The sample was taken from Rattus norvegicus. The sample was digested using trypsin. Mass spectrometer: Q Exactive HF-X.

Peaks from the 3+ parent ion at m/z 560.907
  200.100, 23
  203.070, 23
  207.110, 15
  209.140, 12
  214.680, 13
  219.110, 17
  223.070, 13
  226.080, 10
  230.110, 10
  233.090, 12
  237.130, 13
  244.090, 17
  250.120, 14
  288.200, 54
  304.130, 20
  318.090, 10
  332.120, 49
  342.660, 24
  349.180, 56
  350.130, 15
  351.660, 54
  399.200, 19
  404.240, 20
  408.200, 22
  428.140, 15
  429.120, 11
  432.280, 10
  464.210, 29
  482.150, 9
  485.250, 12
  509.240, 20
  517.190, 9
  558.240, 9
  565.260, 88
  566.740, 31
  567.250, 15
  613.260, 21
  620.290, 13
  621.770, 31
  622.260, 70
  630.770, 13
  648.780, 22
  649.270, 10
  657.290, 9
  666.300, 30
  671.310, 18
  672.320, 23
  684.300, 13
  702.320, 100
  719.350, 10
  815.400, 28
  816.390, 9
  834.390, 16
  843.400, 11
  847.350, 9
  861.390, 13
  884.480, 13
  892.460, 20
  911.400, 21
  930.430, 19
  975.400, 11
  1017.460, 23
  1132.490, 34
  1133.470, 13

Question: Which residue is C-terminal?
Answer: Residue: arginine (R).

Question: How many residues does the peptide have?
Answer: Number of residues: 15.

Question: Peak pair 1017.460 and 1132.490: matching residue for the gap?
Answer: A residue mass of 115.027, that of aspartate (D), matches the observed gap of 115.030.

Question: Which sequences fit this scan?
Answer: DSFAQDSDIHTDSSR
Assignment confidence: 0.99

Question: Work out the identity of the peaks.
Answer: b2 (203.070); b3-H2O (332.120); y6-H2O++ (342.660); y3 (349.180); b3 (350.130); y6++ (351.660); y7-H2O++ (399.200); y7++ (408.200); y4 (464.210); y9++ (509.240); y10-NH3++ (558.240); y5 (565.260); y10++ (566.740); y11-H2O++ (621.770); y11-NH3++ (622.260); y11++ (630.770); y12-H2O++ (657.290); y12++ (666.300); y6-H2O (684.300); y6 (702.320); y7 (815.400); y8 (930.430); y9 (1017.460); y10 (1132.490)

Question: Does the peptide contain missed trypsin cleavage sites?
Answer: None.

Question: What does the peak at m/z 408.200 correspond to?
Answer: You are looking at y7++ at m/z 408.200, which corresponds to the last 7 residues (IHTDSSR), charge 2+.

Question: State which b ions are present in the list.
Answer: b2 and b3.

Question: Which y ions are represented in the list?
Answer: y3, y4, y5, y6, y7, y8, y9, y10, y11 and y12.